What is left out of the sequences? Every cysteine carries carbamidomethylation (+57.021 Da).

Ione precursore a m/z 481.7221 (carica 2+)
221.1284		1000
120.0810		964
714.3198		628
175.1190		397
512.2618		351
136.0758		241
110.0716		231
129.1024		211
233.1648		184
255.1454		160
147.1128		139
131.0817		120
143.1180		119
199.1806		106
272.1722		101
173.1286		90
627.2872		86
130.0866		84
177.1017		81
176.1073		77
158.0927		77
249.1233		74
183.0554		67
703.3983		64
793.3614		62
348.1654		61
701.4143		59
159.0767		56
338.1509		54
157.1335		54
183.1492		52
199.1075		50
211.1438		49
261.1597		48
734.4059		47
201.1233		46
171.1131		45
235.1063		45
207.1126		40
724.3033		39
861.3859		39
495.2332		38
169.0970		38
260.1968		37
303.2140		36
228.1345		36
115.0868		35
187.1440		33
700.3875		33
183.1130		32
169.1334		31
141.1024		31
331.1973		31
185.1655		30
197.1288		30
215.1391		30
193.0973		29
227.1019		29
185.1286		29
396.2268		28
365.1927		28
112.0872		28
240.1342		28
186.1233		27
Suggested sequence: TFSDFW[Trp->Kynurenin]R
Confidence in the match: strong
Close rivals: none
Precursor error: +0.3 ppm
Bond coverage: 6 of 6
Observed mass: 961.430 Da
Residues the ladder does not order: none
Annotated peaks: 112.0872 -> imm R-NH3, 120.0810 -> imm F, 158.0927 -> y1-NH3, 175.1190 -> y1, 207.1126 -> int FS-CO, 221.1284 -> a2, 235.1063 -> int FS, 249.1233 -> b2, 338.1509 -> int FW[Trp->Kynurenin], 348.1654 -> y2-NH3, 365.1927 -> y2, 495.2332 -> y3-NH3, 512.2618 -> y3, 627.2872 -> y4, 714.3198 -> y5, 861.3859 -> y6

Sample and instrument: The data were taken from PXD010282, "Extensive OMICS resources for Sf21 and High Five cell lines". The study's record names Spodoptera frugiperda and Trichoplusia ni. The peptides result from digestion with trypsin. Where isotope peaks gave a fragment's charge, it was converted to its singly charged m/z.